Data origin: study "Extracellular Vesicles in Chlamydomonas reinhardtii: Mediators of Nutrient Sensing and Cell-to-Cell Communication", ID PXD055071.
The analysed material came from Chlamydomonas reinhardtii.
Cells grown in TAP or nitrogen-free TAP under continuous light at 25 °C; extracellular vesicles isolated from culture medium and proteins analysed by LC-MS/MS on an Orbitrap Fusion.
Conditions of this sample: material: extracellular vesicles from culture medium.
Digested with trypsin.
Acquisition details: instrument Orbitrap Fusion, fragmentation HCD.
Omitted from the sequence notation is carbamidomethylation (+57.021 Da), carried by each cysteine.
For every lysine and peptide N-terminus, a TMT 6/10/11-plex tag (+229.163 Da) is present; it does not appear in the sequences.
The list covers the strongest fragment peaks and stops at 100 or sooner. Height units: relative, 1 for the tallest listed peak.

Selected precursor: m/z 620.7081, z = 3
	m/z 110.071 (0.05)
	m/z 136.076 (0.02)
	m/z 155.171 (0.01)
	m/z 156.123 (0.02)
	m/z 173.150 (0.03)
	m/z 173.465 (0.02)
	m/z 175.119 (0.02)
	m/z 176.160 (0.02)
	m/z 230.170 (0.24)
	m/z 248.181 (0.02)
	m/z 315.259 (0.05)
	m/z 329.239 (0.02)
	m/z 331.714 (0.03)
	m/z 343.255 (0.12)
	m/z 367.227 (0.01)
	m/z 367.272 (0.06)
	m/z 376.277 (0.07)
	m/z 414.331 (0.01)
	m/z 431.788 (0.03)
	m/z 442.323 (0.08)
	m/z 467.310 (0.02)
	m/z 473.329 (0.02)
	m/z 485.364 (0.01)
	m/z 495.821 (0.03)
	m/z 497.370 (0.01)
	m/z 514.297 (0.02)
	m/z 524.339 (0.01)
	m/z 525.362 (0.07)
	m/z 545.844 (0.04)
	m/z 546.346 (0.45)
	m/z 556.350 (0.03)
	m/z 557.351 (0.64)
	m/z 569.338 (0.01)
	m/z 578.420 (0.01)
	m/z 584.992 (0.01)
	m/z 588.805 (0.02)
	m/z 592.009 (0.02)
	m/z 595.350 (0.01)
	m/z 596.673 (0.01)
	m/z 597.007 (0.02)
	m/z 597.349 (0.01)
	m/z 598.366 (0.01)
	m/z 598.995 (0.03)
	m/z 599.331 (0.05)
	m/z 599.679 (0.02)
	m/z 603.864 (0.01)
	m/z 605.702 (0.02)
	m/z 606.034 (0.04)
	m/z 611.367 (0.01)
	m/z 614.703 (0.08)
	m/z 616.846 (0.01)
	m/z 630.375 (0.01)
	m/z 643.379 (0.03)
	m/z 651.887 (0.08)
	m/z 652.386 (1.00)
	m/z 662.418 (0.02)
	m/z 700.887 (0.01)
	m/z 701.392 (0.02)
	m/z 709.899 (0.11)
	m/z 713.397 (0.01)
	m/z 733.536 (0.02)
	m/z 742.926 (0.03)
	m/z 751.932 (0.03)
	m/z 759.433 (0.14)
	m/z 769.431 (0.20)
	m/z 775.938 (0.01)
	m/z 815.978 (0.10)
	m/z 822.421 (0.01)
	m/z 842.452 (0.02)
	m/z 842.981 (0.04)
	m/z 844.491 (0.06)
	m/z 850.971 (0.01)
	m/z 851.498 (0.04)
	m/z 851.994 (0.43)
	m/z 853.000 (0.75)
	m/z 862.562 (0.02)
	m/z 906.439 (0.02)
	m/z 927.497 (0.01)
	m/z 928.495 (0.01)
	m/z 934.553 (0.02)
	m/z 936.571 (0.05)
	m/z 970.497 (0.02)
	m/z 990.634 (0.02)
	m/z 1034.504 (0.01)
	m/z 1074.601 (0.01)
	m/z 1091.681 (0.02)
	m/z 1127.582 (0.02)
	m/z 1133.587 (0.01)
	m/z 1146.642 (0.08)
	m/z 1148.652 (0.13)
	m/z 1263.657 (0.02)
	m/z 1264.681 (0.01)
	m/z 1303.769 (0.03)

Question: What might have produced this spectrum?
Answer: LVDPDTGAEKK, 0.99

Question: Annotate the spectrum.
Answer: {"y1": 376.277, "y2": 733.536, "y2^2+": 367.272, "y3^2+": 431.788, "y4^2+": 467.310, "y5": 990.634, "y5^2+": 495.821, "y6": 1091.681, "y6^2+": 546.346, "y7^2+": 603.864, "y8": 1303.769, "y8^2+": 652.386, "y9^2+": 709.899, "y10^2+": 759.433, "b1": 343.255, "b2": 442.323, "b3": 557.351, "b5": 769.431, "b7": 927.497, "b9": 1127.582, "b10^2+": 742.926, "y7-NH3^2+": 595.350, "y8-H2O^2+": 643.379, "y9-H2O^2+": 700.887, "y9-NH3^2+": 701.392, "a1": 315.259, "a2": 414.331, "prec-H2O^3+": 614.703, "intact tag": 230.170, "b7 isotope": 928.495}